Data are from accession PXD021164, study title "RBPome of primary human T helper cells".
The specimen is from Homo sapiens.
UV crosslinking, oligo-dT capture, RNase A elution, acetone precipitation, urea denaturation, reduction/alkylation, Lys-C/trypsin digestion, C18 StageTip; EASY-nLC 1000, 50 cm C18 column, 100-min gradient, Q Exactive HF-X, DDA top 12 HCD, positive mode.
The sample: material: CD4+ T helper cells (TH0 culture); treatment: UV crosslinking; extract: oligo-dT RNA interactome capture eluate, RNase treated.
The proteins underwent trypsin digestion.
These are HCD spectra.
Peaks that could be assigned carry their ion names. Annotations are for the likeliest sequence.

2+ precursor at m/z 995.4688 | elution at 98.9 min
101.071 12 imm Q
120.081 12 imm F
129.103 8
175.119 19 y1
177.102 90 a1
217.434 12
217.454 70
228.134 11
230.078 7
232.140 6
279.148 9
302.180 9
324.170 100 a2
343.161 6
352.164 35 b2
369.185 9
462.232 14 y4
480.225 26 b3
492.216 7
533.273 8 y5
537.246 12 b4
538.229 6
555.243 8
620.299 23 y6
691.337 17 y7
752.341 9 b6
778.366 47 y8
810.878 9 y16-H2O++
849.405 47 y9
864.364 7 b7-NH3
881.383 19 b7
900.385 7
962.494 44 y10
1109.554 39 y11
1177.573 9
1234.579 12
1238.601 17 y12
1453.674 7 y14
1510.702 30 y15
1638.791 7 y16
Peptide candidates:
* (+57.02)-FFQGSQEFLASASASAER [0.70]
Observed mass: 1988.923 Da